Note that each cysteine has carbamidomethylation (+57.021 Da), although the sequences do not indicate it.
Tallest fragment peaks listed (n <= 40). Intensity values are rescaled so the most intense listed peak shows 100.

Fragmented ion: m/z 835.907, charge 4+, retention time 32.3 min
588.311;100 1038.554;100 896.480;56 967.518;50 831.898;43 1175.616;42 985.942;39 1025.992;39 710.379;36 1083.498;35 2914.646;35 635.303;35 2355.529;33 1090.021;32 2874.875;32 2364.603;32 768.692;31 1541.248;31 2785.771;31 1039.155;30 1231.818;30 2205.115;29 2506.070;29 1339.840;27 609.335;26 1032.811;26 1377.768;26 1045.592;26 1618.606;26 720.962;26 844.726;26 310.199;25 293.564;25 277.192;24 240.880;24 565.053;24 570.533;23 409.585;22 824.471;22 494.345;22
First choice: KVDEYGNVEKQTDEYGNPVHAASVTYVATR
Probability: 0.90
Mods: none | Chemical formula: C145H222N40O51 | Calculated monoisotopic mass: 3339.6008 Da | Backbone bonds with an ion: 10 of 29 | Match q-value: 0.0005 | Observed mass: 3339.599 Da | Stretches of unproven order: K1-Y5, G6-K10, T12-V19, Y26-R30
Fragment assignments:
588.311;100[y11²⁺] 1038.554;100[y10] 896.480;56[y8] 967.518;50[y9] 831.898;43[none] 1175.616;42[y11] 985.942;39[none] 1025.992;39[y19²⁺] 710.379;36[y6] 1083.498;35[b19²⁺] 2914.646;35[none] 635.303;35[b5] 2355.529;33[none] 1090.021;32[y20²⁺] 2874.875;32[none] 2364.603;32[none] 768.692;31[none] 1541.248;31[none] 2785.771;31[none] 1039.155;30[none] 1231.818;30[none] 2205.115;29[none] 2506.070;29[none] 1339.840;27[none] 609.335;26[y5] 1032.811;26[none] 1377.768;26[none] 1045.592;26[none] 1618.606;26[none] 720.962;26[none] 844.726;26[b23³⁺] 310.199;25[none] 293.564;25[none] 277.192;24[none] 240.880;24[none] 565.053;24[none] 570.533;23[none] 409.585;22[none] 824.471;22[none] 494.345;22[none]

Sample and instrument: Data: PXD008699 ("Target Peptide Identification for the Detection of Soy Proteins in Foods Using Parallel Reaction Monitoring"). Source organism: Glycine max. Sample conditions: material: seed (soy ingredient); extract: Tris-HCl urea DTT PVPP buffer, tryptic digest. Peptides were generated by digestion with trypsin. Instrument: Q Exactive, HCD.